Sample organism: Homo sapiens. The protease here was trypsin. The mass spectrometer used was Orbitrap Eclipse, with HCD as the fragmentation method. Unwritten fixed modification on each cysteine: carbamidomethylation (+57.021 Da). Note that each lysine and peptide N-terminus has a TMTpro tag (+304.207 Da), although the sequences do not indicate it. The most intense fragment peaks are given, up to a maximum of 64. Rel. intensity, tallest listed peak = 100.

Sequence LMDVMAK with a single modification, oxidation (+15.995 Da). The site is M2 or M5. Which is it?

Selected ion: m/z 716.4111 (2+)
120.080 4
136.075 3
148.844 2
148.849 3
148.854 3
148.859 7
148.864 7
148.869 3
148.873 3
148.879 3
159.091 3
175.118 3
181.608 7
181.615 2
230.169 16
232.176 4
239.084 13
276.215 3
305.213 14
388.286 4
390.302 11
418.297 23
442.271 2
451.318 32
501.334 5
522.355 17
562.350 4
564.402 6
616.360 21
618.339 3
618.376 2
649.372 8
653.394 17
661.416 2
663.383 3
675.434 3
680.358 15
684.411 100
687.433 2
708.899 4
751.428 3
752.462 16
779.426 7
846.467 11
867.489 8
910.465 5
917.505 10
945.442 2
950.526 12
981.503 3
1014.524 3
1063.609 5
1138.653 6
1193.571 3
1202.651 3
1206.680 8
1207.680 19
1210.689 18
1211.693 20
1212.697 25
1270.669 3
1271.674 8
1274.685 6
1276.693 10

On the basis of y3 at 653.394, b3 at 680.358 and y4 at 752.462, the site that fits is M2, not M5. The modified site is M2, giving LM(+15.99)DVMAK.

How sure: 0.99
Explained peaks: 305.213 is tag ion, 390.302 is a1, 418.297 is b1, 451.318 is y1, 501.334 is b2-CH4SO, 522.355 is y2, 616.360 is b3-CH4SO, 653.394 is y3, 680.358 is b3, 684.411 is parent-CH4SO++, 751.428 is a4, 752.462 is y4, 779.426 is b4, 846.467 is b5-CH4SO, 867.489 is y5, 910.465 is b5, 917.505 is b6-CH4SO, 950.526 is y6-CH4SO, 981.503 is b6, 1014.524 is y6